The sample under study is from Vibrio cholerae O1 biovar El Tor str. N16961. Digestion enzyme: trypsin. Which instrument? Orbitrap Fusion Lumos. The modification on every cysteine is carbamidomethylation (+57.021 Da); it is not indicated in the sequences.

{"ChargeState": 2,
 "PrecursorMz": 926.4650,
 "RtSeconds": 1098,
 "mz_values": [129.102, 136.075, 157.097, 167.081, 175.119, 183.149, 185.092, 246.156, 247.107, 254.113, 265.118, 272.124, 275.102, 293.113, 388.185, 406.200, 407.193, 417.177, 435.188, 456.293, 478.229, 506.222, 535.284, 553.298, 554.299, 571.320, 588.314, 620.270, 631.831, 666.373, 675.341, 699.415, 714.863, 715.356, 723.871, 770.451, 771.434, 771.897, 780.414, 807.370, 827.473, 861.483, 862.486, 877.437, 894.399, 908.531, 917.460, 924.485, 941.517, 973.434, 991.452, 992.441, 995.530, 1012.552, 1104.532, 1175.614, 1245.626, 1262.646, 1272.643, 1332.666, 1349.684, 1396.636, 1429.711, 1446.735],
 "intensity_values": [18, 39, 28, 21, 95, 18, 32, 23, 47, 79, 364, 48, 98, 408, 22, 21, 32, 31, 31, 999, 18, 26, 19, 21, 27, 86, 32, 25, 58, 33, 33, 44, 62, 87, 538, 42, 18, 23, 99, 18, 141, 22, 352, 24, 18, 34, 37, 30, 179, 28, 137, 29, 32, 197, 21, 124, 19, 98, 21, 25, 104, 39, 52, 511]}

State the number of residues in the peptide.
It contains 17 residues.

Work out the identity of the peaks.
136.075 [Imm-Y]; 157.097 [PS-CO internal]; 167.081 [PS-H2O internal]; 175.119 [y1]; 185.092 [PS internal]; 246.156 [y2]; 254.113 [PSS-H2O internal]; 265.118 [a2]; 272.124 [PSS internal]; 275.102 [b2-H2O]; 293.113 [b2]; 388.185 [b3-H2O]; 406.200 [b3]; 435.188 [PSSY internal]; 456.293 [y4]; 506.222 [PSSYA internal]; 554.299 [y5-NH3]; 571.320 [y5]; 588.314 [y11(2+)]; 620.270 [PSSYAN internal]; 631.831 [y12(2+)]; 675.341 [y13(2+)]; 699.415 [y6]; 714.863 [y14-H2O(2+)]; 715.356 [y14-NH3(2+)]; 723.871 [y14(2+)]; 770.451 [y7]; 771.897 [y15-NH3(2+)]; 780.414 [y15(2+)]; 827.473 [y8]; 917.460 [prec-H2O(2+)]; 924.485 [y9-NH3]; 941.517 [y9]; 995.530 [y10-NH3]; 1012.552 [y10]; 1175.614 [y11]; 1245.626 [y12-NH3]; 1262.646 [y12]; 1332.666 [y13-NH3]; 1349.684 [y13]; 1396.636 [b13]; 1429.711 [y14-NH3]; 1446.735 [y14]

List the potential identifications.
- EYLPSSYANGAKDPIAR | confident

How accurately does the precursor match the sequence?
Taking 926.4654 as the calculated m/z, the error equals -0.4 ppm.